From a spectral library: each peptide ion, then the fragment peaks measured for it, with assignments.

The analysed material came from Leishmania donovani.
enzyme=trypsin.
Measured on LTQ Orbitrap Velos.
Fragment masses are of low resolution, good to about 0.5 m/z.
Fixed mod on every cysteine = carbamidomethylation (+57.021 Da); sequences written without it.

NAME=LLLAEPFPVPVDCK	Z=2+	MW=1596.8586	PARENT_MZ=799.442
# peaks
1450.87|6
1291.66|6 "b_12"
1258.57|10 "y_11"
1235.56|4
1227.65|3
1187.52|12 "y_10"
1176.82|5
1169.62|6 "y_10-H2O"
1099.51|8
1098.57|3
1059.59|13
1058.48|100 "y_9"
1040.49|3 "y_9-H2O"
989.06|3
985.44|14
981.56|3 "b_9 iso1"
980.53|29 "b_9"
961.49|3 "y_8"
952.63|2 "a_9"
918.52|2
898.58|10
886.58|2
851.51|3
821.37|2
814.37|16 "y_7"
761.55|2
755.53|5
752.46|3
739.47|2
736.36|3
728.33|3
698.31|2
694.43|2
686.34|3 "y_12^2+"
681.35|8
678.33|2
637.25|2 "b_6"
619.12|4 "y_5 iso1"
618.27|40 "y_5"
604.49|2
600.36|3
594.28|4 "y_10^2+"
571.23|3
558.29|2
541.39|2 "b_5 iso1"
540.34|15 "b_5"
522.35|3 "b_5-H2O"
512.24|6 "a_5"
495.27|7
480.26|4
467.37|3
455.25|3
451.27|5
442.23|2
427.22|12
424.11|2
422.19|7 "y_3"
411.24|5 "b_4"
409.14|4
399.21|3
382.22|5
314.14|6
307.12|6 "y_2"
243.10|4
$$$$
Confidence: near certain

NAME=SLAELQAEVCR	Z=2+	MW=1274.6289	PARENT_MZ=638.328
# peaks
1128.62|16
1075.59|27 "y_9"
1046.62|19
1027.54|15
1013.59|31
1004.72|15
995.53|12
987.48|11 "y_8-NH3"
941.57|17 "b_9"
919.65|14
918.48|49
895.21|9
890.46|10
876.32|11 "y_7 iso1"
875.51|19 "y_7"
844.46|14
842.43|15 "b_8"
834.91|12
832.57|13
824.52|13 "b_8-H2O"
794.51|11
762.40|100 "y_6"
758.50|60
752.51|11
741.52|10
713.41|23 "b_7"
698.49|11
695.24|19
684.34|12
659.38|73
643.65|13
608.35|10
606.38|13
602.25|15
594.54|11
579.34|23
563.42|62 "y_4"
557.21|10
545.39|21
525.30|34
514.30|27 "b_5"
509.34|11
496.32|15 "b_5-H2O"
489.77|10
486.32|12 "a_5"
480.82|13
468.23|17
439.28|32
434.30|45 "y_3"
426.24|10
401.30|16 "b_4"
396.20|15
383.22|13 "b_4-H2O"
375.19|22
374.21|11
369.28|16
353.28|10
344.27|11
339.14|12
335.25|28 "y_2"
262.16|10
261.21|11
227.20|12
201.13|24 "b_2"
$$$$
Confidence: near certain

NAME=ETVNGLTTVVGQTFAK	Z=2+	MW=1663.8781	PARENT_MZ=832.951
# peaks
1335.71|15 "y_13"
1300.65|6 "b_13"
1282.58|13 "b_13-H2O"
1244.37|5
1232.68|5
1221.71|17 "y_12"
1199.71|8 "b_12"
1164.77|5 "y_11"
1128.45|10
1124.66|6
1123.94|7
1081.58|12
1054.21|5
1051.55|100 "y_10"
1042.91|6
1021.53|10
1015.52|11
1014.32|11
1005.47|8
996.62|16 "b_10-H2O"
978.58|8
977.47|9
950.46|54 "y_9"
948.42|7
915.60|8 "b_9"
897.45|27 "b_9-H2O"
884.58|6
879.53|38
878.40|9
862.35|19
853.55|7
849.50|29 "y_8"
789.47|7
786.36|16
780.30|10
762.36|12
758.28|9
750.39|77 "y_7"
745.35|8
743.44|5
718.61|6
697.46|16 "b_7-H2O"
685.10|5
672.51|6
652.27|9 "y_6 iso1"
651.42|68 "y_6"
634.40|6
613.33|7
596.39|22 "b_6-H2O"
594.36|7 "y_5"
579.26|8
569.34|9
567.28|10
560.30|6
558.24|6
551.36|7
550.64|6
504.28|5
500.96|9
483.24|30 "b_5-H2O"
468.27|7
466.25|28 "y_4"
439.24|5
312.11|8 "b_3-H2O"
$$$$
Confidence: near certain

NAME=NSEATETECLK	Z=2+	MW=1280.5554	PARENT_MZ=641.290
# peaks
1152.47|7
1135.47|8 "b_10"
1118.61|5
1117.38|13 "b_10-H2O"
1080.43|5 "y_9"
1063.61|15
1012.69|6
951.57|100 "y_8"
936.54|5
887.44|9
880.42|58 "y_7"
863.61|10
862.34|14 "b_8"
785.58|5
779.30|57 "y_6"
768.43|7
766.37|8
659.54|6
650.33|25 "y_5"
649.35|8
617.64|9
613.35|17
610.82|17
605.29|16
597.28|15
595.44|41
581.36|10
577.35|15
572.29|14
549.21|9 "y_4"
545.26|7
526.35|14
524.36|8
511.31|11
509.35|16
507.27|5
504.21|17
492.20|7
478.32|14
468.08|14
457.54|9
426.09|13
420.26|6 "y_3"
415.21|13
410.01|19
409.25|10
384.96|10
364.17|10
358.20|6
355.26|5
339.14|6
331.21|25 "b_3"
314.33|7
288.07|9
280.92|7
265.09|5
260.02|8
242.19|6 "y_2-H2O"
240.15|5
210.96|6
203.15|7
202.06|11 "b_2"
187.25|5
185.10|7 "b_2-NH3"
$$$$
Confidence: near certain

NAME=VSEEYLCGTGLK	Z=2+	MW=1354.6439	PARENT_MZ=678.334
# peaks
1256.56|12 "y_11"
1205.68|7
1191.46|5 "b_11-H2O"
1170.76|8
1169.50|10 "y_10"
1153.61|7
1096.38|6 "b_10"
1045.43|8
1040.47|34 "y_9"
1039.57|7
1033.62|6
1021.35|8 "b_9-H2O"
983.46|36
932.36|7
911.44|78 "y_8"
884.36|41
881.35|5 "b_7"
797.30|6
793.02|6
781.46|13
771.31|43
748.43|74 "y_7"
730.28|6 "y_7-H2O"
727.29|5
721.24|14 "b_6"
703.26|10 "b_6-H2O"
635.23|100 "y_6"
634.34|8
617.28|10 "y_6-H2O"
614.47|33
608.24|14 "b_5"
599.10|6
590.26|10 "b_5-H2O"
585.32|26 "y_10^2+"
563.28|11
549.24|6
539.45|7
528.15|7
518.26|5
509.08|9
487.27|13
475.28|38 "y_5"
461.17|6
454.43|11
445.22|18 "b_4"
444.22|9
426.28|7
418.23|8 "y_4"
413.21|10
374.15|5
373.26|6
367.33|6
355.15|6
346.20|8
325.16|6
317.18|18 "y_3"
311.15|6
301.13|8
283.11|7
271.19|7
260.14|7 "y_2"
242.01|10
217.04|7
215.04|6
$$$$
Confidence: near certain